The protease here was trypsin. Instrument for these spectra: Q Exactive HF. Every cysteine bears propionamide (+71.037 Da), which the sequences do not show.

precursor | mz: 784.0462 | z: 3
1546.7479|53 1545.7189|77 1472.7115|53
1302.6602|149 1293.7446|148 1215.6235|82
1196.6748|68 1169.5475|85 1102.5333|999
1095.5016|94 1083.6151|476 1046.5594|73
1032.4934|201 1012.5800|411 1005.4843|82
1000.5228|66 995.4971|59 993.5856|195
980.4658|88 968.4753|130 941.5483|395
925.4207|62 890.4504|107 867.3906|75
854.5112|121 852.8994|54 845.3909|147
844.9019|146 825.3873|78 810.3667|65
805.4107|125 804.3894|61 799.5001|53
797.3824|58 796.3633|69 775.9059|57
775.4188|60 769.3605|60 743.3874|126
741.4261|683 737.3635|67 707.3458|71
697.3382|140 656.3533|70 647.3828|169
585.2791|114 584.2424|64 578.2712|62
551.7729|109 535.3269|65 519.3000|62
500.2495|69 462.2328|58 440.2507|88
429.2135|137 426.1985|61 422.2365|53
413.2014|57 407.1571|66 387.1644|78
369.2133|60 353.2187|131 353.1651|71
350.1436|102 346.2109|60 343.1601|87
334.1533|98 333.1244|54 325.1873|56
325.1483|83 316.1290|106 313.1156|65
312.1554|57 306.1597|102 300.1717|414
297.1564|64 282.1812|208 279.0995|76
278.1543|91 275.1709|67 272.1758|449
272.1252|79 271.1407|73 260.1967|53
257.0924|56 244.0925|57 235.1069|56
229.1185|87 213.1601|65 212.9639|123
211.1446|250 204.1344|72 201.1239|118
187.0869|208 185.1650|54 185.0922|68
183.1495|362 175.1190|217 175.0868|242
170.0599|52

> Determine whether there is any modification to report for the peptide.
Nope.

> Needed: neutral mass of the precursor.
2349.117 Da = 3 × (m/z − 1.00728).

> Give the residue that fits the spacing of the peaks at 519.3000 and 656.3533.
A difference of 137.0533 is observed; it matches histidine (H), residue mass 137.0589.

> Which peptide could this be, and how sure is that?
LWEAAAYDQSLPDFSHIQMK
Estimated probability: 99%

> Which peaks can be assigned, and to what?
1102.5333	y9
272.1758	a2
300.1717	b2
1302.6602	y11
429.2135	b3
743.3874	y6
551.7729	y9 2+
890.4504	y7
278.1543	y2
343.1601	internal-EAAA
1215.6235	y10
1005.4843	y8
272.1252	internal-EAA
387.1644	internal-WEA
1545.7189	y13
707.3458	y12-NH3 2+
656.3533	y5
500.2495	b4
407.1571	internal-YDQ
519.3000	y4
413.2014	internal-SLPD
Likely interfering peptide: WSPIAASLPELVQR [z=2] - y1 175.1190, y6 741.4261, y7 854.5112, y8 941.5483, y9 1012.5800, y10 1083.6151